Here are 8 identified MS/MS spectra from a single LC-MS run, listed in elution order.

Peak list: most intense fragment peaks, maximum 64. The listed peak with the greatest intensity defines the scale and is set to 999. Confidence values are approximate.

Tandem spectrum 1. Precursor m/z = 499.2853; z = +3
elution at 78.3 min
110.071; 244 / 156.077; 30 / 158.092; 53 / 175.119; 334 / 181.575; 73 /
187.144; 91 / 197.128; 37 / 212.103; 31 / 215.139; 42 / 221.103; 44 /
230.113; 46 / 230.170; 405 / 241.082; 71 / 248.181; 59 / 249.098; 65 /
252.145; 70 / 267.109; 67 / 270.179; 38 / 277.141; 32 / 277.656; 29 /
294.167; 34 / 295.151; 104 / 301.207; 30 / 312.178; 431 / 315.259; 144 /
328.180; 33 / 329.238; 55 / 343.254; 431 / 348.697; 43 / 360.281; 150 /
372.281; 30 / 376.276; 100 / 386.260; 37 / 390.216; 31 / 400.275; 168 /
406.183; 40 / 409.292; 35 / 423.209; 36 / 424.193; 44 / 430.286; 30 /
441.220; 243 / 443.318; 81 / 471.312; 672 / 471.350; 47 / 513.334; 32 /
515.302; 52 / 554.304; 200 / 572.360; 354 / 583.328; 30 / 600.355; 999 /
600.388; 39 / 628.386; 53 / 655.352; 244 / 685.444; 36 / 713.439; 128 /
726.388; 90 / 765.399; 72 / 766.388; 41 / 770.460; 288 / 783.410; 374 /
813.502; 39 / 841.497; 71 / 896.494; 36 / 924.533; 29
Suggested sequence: [+229.1629]-LQELGATLEHR
Est. probability: 99%
Error: -1.1 ppm
Observed mass: 1494.834 Da
Assigned peaks: 110.07 imm. H, 158.09 y1-NH3+, 175.12 y1+, 187.14 int TL-CO, 197.13 int TL-H2O, 212.10 int GAT-H2O, 215.14 int TL, 230.11 int GAT, 230.17 tag ion, 249.10 int EH-H2O, 267.11 int EH, 277.66 y4++, 294.17 y2-H2O+, 295.15 y2-NH3+, 312.18 y2+, 315.26 a1+, 328.18 y5++, 343.25 b1+, 423.21 y3-H2O+, 424.19 y3-NH3+, 441.22 y3+, 443.32 a2+, 471.31 b2+, 554.30 y4+, 572.36 a3+, 583.33 b3-NH3+, 600.36 b3+, 655.35 y5+, 685.44 a4+, 713.44 b4+, 726.39 y6+, 765.40 y7-H2O+, 766.39 y7-NH3+, 770.46 b5+, 783.41 y7+, 813.50 a6+, 841.50 b6+, 896.49 y8+, 924.53 b7-H2O+

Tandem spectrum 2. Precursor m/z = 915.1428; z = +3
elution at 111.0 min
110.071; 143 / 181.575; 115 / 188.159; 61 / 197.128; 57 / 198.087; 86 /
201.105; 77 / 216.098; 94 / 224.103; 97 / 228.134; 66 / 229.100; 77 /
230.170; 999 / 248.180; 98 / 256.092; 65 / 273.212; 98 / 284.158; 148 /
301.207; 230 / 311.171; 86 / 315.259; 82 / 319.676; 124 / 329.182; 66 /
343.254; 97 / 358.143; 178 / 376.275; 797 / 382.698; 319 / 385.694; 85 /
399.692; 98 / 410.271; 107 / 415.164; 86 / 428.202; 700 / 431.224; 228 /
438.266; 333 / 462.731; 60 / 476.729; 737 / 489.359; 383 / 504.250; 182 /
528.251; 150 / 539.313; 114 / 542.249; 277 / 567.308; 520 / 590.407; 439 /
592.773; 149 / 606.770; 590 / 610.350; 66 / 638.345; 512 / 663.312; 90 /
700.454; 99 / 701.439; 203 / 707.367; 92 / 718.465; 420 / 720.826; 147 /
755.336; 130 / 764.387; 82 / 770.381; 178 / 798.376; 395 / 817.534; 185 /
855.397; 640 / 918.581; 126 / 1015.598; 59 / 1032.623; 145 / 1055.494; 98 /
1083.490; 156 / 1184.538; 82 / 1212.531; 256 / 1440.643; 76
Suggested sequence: [+229.1629]-AHEAC[+57.0215]GPMEIDSALNTVQTLK[+229.1629]
Est. probability: 99%
Error: -0.8 ppm
Observed mass: 2742.407 Da
Assigned peaks: 110.07 imm. H, 198.09 int NT-H2O, 201.11 int PM-CO, 216.10 int NT, 228.13 int LN, 229.10 int PM, 230.17 tag ion, 273.21 a1+, 284.16 b3++, 301.21 b1+, 311.17 int LNT-H2O, 319.68 b4++, 329.18 int LNT, 358.14 int PME, 376.28 y1+, 399.69 b5++, 410.27 a2+, 415.16 int GPME, 428.20 b6++, 438.27 b2+, 476.73 b7++, 489.36 y2+, 539.31 a3+, 542.25 b8++, 567.31 b3+, 590.41 y3+, 606.77 b9++, 610.35 a4+, 638.35 b4+, 663.31 b10++, 700.45 y4-H2O+, 701.44 y4-NH3+, 718.47 y4+, 720.83 b11++, 755.34 b12-H2O++, 770.38 a5+, 798.38 b5+, 817.53 y5+, 855.40 b6+, 918.58 y6+, 1015.60 y7-NH3+, 1032.62 y7+, 1055.49 a8+, 1083.49 b8+, 1184.54 a9+, 1212.53 b9+, 1440.64 b11+

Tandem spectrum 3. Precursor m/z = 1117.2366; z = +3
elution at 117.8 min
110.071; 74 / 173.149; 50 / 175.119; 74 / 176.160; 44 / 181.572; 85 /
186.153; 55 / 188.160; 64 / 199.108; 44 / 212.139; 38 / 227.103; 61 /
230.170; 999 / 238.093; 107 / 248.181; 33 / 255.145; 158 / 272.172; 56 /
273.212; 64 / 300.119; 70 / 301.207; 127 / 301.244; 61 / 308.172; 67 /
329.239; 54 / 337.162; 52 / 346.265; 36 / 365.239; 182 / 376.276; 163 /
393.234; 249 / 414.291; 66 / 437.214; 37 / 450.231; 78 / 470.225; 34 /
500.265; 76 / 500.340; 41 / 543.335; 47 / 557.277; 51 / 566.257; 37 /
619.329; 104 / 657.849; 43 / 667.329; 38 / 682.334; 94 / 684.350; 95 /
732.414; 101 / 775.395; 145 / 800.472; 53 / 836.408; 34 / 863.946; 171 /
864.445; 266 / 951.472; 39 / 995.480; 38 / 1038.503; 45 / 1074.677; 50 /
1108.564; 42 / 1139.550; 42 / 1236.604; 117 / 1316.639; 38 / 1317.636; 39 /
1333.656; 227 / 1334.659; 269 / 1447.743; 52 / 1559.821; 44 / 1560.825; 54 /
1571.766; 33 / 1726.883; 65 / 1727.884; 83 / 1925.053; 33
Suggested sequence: [+229.1629]-YPELPAREELPSDLLPPTSSPM[+15.9949]PSPMPR
Est. probability: 90%
Error: -1.7 ppm
Observed mass: 3348.688 Da
Assigned peaks: 175.12 y1+, 230.17 tag ion, 255.15 y2-NH3+, 272.17 y2+, 300.12 int PSD, 365.24 a1+, 393.23 b1+, 470.23 int PPTSS, 500.27 y4+, 619.33 b3+, 657.85 b9++, 667.33 y6-NH3+, 684.35 y6+, 732.41 b4+, 863.95 b13++, 864.45 y8-CH4SO+, 951.47 y9-CH4SO+, 1038.50 y10-CH4SO+, 1139.55 y11-CH4SO+, 1236.60 y12-CH4SO+, 1333.66 y13-CH4SO+, 1334.66 y13-CH4SO+ isotope, 1559.82 y15-CH4SO+, 1560.83 y15-CH4SO+ isotope, 1726.88 b13+, 1727.88 b13+ isotope

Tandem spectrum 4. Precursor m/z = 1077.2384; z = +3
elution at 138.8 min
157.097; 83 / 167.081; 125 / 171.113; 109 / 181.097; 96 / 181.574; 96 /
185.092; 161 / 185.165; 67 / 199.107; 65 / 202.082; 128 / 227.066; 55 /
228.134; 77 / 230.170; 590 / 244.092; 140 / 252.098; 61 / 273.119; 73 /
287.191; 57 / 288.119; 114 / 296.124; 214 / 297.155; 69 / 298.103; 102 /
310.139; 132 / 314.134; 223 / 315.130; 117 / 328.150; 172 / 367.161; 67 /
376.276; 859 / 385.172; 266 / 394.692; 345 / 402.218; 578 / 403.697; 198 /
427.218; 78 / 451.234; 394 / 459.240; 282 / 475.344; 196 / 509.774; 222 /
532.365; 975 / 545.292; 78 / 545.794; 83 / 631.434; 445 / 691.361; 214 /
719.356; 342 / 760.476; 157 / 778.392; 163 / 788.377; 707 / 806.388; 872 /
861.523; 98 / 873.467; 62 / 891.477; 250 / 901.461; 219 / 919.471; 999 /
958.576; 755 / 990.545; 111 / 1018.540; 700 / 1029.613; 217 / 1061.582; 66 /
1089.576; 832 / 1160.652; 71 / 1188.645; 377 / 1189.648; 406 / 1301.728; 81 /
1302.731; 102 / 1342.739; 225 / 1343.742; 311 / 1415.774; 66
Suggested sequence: [+229.1629]-GDGPYSLVAVINSAQDAPSEAPTEVGVK[+229.1629]
Est. probability: 99%
Error: +0.4 ppm
Observed mass: 3228.693 Da
Assigned peaks: 157.10 int VG, 167.08 int PS-H2O, 171.11 int VA, 181.10 int PT-H2O, 185.09 int PS, 199.11 int PT, 202.08 int NS, 228.13 int IN, 230.17 tag ion, 244.09 int QD, 273.12 int NSA, 287.19 b1+, 288.12 int SEA, 296.12 int PSE-H2O, 310.14 int PTE-H2O, 314.13 int PSE, 315.13 int AQD, 328.15 int PTE, 376.28 y1+, 385.17 int APSE, 402.22 b2+, 427.22 int PTEV, 459.24 b3+, 475.34 y2+, 532.37 y3+, 631.43 y4+, 691.36 a5+, 719.36 b5+, 760.48 y5+, 778.39 a6+, 788.38 b6-H2O+, 806.39 b6+, 861.52 y6+, 891.48 a7+, 901.46 b7-H2O+, 919.47 b7+, 958.58 y7+, 990.55 a8+, 1018.54 b8+, 1029.61 y8+, 1061.58 a9+, 1089.58 b9+, 1160.65 a10+, 1188.65 b10+, 1189.65 b10+ isotope, 1301.73 b11+, 1302.73 b11+ isotope, 1342.74 y11+, 1343.74 y11+ isotope, 1415.77 b12+

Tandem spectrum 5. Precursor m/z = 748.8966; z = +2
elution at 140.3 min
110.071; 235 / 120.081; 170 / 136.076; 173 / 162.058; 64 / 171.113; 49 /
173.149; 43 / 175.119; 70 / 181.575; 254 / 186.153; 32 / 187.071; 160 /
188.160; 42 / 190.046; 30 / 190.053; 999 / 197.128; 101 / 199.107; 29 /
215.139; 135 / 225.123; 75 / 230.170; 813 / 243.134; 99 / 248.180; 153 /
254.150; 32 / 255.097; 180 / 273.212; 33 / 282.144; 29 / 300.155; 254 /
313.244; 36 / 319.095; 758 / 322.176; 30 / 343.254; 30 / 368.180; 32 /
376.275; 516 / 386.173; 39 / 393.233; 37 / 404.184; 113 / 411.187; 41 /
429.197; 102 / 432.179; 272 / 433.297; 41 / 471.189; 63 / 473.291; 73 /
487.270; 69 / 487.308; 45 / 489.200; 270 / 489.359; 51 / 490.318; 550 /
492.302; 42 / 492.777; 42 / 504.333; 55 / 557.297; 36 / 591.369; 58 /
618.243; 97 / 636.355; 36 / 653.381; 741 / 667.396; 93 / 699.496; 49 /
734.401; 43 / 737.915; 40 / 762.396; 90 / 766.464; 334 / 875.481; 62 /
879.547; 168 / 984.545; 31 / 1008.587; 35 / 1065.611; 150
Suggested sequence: [+42.0106]-M[+15.9949]ELGELLYNK[+229.1629]
Est. probability: 99%
Error: -0.6 ppm
Observed mass: 1495.779 Da
Assigned peaks: 136.08 imm. Y, 162.06 a1+, 171.11 int LG, 187.07 int GE, 190.05 b1+, 215.14 int EL-CO, 225.12 int EL-H2O, 230.17 tag ion, 243.13 int EL, 255.10 b2-CH4SO+, 282.14 int ELG-H2O, 300.16 int ELG, 319.10 b2+, 368.18 b3-CH4SO+, 376.28 y1+, 404.18 a3+, 429.20 int ELGE, 432.18 b3+, 471.19 b4-H2O+, 473.29 y2-NH3+, 489.20 b4+, 490.32 y2+, 618.24 b5+, 636.36 y3-NH3+, 653.38 y3+, 766.46 y4+, 879.55 y5+, 1008.59 y6+, 1065.61 y7+

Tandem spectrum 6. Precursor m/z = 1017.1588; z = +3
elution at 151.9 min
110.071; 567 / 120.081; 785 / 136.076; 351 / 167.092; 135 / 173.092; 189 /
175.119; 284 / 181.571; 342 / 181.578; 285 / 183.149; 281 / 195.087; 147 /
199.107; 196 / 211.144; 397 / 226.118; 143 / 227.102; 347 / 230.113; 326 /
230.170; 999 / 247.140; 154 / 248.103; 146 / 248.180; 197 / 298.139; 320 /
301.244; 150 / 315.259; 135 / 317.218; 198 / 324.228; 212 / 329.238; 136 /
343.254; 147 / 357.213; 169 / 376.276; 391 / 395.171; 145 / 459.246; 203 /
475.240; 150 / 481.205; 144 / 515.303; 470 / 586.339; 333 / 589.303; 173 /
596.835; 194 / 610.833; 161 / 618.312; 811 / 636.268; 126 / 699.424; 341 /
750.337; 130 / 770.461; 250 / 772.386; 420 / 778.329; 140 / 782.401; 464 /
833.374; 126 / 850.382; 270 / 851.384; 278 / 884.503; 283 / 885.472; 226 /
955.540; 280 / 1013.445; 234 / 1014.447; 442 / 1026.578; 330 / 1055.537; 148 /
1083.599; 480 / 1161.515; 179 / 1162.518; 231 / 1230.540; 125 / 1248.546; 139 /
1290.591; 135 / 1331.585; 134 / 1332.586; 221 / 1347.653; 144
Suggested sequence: [+229.1629]-IC[+57.0215]DPGLTSFEPEALGNLVEGM[+15.9949]DFHR
Est. probability: 90%
Error: +0.7 ppm
Observed mass: 3048.455 Da
Assigned peaks: 110.07 imm. H, 120.08 imm. F, 175.12 y1+, 230.17 tag ion, 298.14 int PEA, 315.26 a1+, 343.25 b1+, 459.25 y3+, 618.31 b3+, 772.39 b5+, 778.33 y6+, 885.47 b6+, 1055.54 b8-H2O+, 1290.59 y11+

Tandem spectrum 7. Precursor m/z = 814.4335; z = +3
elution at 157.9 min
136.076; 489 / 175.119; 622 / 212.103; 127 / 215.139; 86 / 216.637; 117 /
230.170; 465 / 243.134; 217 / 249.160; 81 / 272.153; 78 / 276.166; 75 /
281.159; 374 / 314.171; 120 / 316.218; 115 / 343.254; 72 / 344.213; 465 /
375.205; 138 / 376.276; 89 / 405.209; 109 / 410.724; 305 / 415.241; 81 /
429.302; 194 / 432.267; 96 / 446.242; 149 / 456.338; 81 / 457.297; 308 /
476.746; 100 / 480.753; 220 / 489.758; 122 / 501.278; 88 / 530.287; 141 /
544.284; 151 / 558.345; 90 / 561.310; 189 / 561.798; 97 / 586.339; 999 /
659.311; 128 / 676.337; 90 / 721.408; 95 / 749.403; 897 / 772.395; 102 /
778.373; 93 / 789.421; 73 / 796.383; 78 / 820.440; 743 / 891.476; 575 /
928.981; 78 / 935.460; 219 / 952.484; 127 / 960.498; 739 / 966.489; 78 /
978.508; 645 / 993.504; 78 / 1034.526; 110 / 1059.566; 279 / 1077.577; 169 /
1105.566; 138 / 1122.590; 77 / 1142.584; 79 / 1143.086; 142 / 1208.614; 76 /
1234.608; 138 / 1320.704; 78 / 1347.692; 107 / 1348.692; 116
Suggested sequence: [+229.1629]-NIEYAASVLEAVYIDETRR
Est. probability: 99%
Error: -0.6 ppm
Observed mass: 2440.279 Da
Assigned peaks: 136.08 imm. Y, 175.12 y1+, 215.14 int IE-CO, 216.64 y3++, 230.17 tag ion, 243.13 int IE, 272.15 y4-H2O++, 281.16 y4++, 314.17 int LEA, 316.22 a1+, 344.21 b1+, 415.24 y3-NH3+, 429.30 a2+, 432.27 y3+, 457.30 b2+, 476.75 y7++, 544.28 y4-NH3+, 558.35 a3+, 561.31 y4+, 561.80 y9++, 586.34 b3+, 659.31 y5-NH3+, 676.34 y5+, 721.41 a4+, 749.40 b4+, 772.40 y6-NH3+, 789.42 y6+, 820.44 b5+, 891.48 b6+, 935.46 y7-NH3+, 952.48 y7+, 960.50 b7-H2O+, 978.51 b7+, 1034.53 y8-NH3+, 1059.57 b8-H2O+, 1077.58 b8+, 1105.57 y9-NH3+, 1122.59 y9+, 1234.61 y10-NH3+, 1347.69 y11-NH3+, 1348.69 y11-NH3+ isotope

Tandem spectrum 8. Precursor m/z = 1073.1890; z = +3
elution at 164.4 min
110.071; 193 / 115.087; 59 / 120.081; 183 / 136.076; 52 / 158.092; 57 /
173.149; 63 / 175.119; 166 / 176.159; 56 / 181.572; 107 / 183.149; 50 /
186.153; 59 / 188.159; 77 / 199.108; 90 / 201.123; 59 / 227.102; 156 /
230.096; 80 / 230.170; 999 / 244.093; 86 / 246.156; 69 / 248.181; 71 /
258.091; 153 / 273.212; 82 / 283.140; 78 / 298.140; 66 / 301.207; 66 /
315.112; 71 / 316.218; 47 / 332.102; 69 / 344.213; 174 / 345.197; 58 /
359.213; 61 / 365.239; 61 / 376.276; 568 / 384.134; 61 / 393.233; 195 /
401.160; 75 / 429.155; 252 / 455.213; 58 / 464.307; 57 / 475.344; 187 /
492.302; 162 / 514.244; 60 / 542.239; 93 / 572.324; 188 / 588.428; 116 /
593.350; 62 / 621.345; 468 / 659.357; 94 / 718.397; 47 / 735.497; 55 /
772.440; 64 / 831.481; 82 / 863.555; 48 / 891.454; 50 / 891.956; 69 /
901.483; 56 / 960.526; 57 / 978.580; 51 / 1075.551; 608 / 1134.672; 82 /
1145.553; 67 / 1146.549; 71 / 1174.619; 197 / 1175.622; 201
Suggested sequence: [+229.1629]-NLDSLEEDLDFLRDQFTTTEVNM[+15.9949]AR
Est. probability: 90%
Error: +0.1 ppm
Observed mass: 3216.545 Da
Assigned peaks: 120.08 imm. F, 158.09 y1-NH3+, 175.12 y1+, 230.17 tag ion, 246.16 y2+, 316.22 a1+, 344.21 b1+, 572.32 b3+, 659.36 b4+, 772.44 b5+, 901.48 b6+, 1145.55 b8+, 1146.55 b8+ isotope

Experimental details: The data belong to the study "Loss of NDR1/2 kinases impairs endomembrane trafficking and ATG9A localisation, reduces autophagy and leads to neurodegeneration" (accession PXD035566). The biological material was derived from Mus musculus. Sample conditions: strain: C57BL/6J background; material: hippocampus; time: postnatal day 20; extract: total proteome (phospho-enrichment flow-through), high-pH reversed-phase fraction; tmt mix: 5 control and 5 Ndr1/2 double knockout hippocampi; fraction: high-pH fraction 4. The protease here was trypsin. The instrument in this experiment was Orbitrap Eclipse; ions were fragmented by HCD.